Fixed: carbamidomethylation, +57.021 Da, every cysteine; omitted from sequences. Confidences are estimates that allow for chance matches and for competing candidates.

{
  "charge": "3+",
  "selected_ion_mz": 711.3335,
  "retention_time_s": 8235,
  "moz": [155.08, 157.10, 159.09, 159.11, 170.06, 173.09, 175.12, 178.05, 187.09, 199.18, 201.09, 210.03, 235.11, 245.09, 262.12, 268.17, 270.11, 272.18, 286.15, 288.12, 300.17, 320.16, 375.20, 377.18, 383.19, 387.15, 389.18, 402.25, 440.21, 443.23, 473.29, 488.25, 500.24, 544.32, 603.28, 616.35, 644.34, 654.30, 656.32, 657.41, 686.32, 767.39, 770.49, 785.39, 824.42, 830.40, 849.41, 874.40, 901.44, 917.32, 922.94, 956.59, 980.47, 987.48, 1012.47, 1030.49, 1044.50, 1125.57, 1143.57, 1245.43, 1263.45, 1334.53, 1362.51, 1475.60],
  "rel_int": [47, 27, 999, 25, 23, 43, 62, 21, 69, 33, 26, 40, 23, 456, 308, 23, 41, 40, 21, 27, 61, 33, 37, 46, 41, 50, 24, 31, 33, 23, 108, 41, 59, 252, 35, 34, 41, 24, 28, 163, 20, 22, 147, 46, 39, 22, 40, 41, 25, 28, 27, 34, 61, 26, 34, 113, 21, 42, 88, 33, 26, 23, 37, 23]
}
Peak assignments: 544.32 = y5; 657.41 = y6; 770.49 = y7; 473.29 = y4; 175.12 = y1; 980.47 = y17^2+; 155.08 = b2-H2O; 173.09 = b2; 270.11 = b3-H2O; 849.41 = y15^2+; 1362.51 = b12; 956.59 = y9; 1245.43 = b11-H2O; 402.25 = y3; 917.32 = b8; 922.94 = y16^2+; 288.12 = b3; 1263.45 = b11; 1475.60 = b13; 286.15 = y2-NH3
Top candidate: ATDFEDTDVCSVLLAAVQR with a sodium ion in place of a proton (+21.982 Da); the site is not settled (very likely, 90%)
Taxon: Leishmania tarentolae

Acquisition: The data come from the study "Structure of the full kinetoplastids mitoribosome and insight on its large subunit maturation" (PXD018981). The study covers Leishmania tarentolae and Trypanosoma cruzi cruzi. The digest was prepared with trypsin. MS instrument: Q Exactive.